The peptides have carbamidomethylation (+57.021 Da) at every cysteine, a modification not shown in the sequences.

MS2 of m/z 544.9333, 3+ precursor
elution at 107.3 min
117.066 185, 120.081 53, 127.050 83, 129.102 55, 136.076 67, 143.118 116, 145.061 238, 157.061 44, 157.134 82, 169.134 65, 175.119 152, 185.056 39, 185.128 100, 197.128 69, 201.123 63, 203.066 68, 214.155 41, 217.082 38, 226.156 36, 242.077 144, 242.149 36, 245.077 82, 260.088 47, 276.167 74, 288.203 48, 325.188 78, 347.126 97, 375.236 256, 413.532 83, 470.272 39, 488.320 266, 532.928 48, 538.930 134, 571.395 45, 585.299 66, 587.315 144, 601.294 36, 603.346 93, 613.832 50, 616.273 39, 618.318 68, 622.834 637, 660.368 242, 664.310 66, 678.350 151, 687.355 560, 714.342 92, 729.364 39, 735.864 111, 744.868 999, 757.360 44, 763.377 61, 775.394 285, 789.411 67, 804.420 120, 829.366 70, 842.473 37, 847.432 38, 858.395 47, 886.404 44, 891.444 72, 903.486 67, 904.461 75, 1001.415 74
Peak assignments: 117.066 is a2; 127.050 is b2-18; 145.061 is b2; 175.119 is y1; 185.056 is int. SD-18; 201.123 is int. IS; 203.066 is int. SD; 217.082 is int. DE-28; 242.077 is b3-18; 245.077 is int. DE; 260.088 is b3; 288.203 is y2; 375.236 is y3; 470.272 is int. EARL; 488.320 is y4; 538.930 is precursor-18^3; 587.315 is y10^2; 603.346 is y5; 613.832 is y11-18^2; 616.273 is b6; 622.834 is y11^2; 660.368 is y6; 678.350 is y12-18^2; 687.355 is y12^2; 735.864 is y13-18^2; 744.868 is y13^2; 775.394 is y7; 858.395 is b8
Candidate sequences:
- GSDEARLEN[Deamidated]GDISLR - 99%
Modified residues: deamidation on N9 | Molecular formula: C65H109N21O28 | Theoretical neutral mass: 1631.7751 Da | Intensity explained: 69% | Bonds covered: 12 of 14 | Measured neutral mass: 1631.778 Da | Order not fixed by the main ion series: G1-S2, L7-E8

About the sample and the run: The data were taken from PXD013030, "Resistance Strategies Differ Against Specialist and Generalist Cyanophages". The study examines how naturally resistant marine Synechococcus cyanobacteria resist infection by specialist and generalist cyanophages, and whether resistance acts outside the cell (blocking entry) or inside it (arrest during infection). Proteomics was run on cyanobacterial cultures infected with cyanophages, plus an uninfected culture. Proteins were proteolysed with trypsin. Fragment spectra were generated by HCD and measured on Q Exactive.